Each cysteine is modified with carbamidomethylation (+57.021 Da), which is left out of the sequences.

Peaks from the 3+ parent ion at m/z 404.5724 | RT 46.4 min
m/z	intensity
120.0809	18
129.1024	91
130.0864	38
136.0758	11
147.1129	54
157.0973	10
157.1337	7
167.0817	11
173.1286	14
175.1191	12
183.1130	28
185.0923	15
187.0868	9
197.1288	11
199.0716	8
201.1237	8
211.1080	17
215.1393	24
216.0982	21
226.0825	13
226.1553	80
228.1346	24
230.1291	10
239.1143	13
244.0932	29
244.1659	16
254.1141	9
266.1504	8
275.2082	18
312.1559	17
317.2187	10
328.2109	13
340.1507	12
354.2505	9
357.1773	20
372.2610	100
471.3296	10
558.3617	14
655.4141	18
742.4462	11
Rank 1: LNELSPSVPKK (0.99)
Calculated mass: 1210.6921 Da
Share of listed intensity explained: 80%
Bonds covered: 9 of 10
Protein: Large ribosomal subunit protein uL15 (rplO, Q8RIH5)
Position in protein: 3-13
Organism: Fusobacterium nucleatum
Order taken from the database: L1-N2
Annotated peaks: 129.10 y1-18, 130.09 y1-17, 147.11 y1, 157.10 int. SP-28, 167.08 int. SP-18, 173.13 int. LS-28, 183.11 int. LS-18, 185.09 int. SP, 197.13 int. VP, 201.12 int. LS, 211.11 b2-17, 216.10 int. NE-28, 226.08 int. NE-18, 226.16 int. PK, 228.13 b2, 244.09 int. NE, 275.21 y2, 328.21 y6^2+, 340.15 b3-17, 354.25 y3-18, 357.18 b3, 372.26 y3, 471.33 y4, 558.36 y5, 655.41 y6, 742.45 y7

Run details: Biological source: Fusobacterium nucleatum subsp. nucleatum ATCC 23726. Experimental condition: strain: ATCC 23726; material: cells; genome: NZ_CP028109.1. The digesting enzyme was trypsin. Note that the data were acquired on Orbitrap Fusion with HCD fragmentation.